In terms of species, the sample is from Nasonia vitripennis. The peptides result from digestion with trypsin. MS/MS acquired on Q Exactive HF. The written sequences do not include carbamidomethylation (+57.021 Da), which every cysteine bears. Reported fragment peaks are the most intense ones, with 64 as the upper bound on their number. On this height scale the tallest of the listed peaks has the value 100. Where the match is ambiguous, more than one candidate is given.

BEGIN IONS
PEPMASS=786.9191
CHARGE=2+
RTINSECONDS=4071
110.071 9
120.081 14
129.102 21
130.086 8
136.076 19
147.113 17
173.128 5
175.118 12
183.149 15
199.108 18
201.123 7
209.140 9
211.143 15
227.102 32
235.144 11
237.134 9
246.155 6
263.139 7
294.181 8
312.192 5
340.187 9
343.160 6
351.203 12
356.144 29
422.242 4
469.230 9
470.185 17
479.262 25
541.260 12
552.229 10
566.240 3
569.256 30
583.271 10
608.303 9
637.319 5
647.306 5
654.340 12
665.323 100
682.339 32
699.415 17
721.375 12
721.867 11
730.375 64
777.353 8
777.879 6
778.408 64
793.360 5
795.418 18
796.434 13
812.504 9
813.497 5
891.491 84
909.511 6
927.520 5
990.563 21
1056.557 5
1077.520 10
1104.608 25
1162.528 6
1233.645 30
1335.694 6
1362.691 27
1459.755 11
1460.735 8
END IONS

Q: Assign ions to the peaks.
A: 147.113 y1, 294.181 y2, 351.203 y3, 422.242 y4, 479.262 y5, 608.303 y6, 665.323 y7, 778.408 y8, 891.491 y9, 990.563 y10, 1104.608 y11, 1233.645 y12, 1362.691 y13, 1459.755 y14, 730.375 y14 2+, 211.143 b2, 340.187 b3, 469.230 b4, 583.271 b5, 682.339 b6, 795.418 b7, 129.102 y1-H2O, 130.086 y1-NH3, 647.306 y7-H2O, 721.375 y14-H2O 2+, 721.867 y14-NH3 2+, 566.240 b5-NH3, 183.149 a2, 312.192 a3, 199.108 internal PE-CO, 227.102 internal PE, 343.160 internal ENV, 356.144 internal PEE, 470.185 internal PEEN, 569.256 internal PEENV, 120.081 F immonium

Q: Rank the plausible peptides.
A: IPEENVLIGEGAGFK (0.99)

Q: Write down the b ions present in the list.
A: b2, b3, b4, b5, b6 and b7.

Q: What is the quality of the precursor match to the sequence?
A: The calculated m/z is 786.9170, so the error is +2.6 ppm.

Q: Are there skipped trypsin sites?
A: It has none.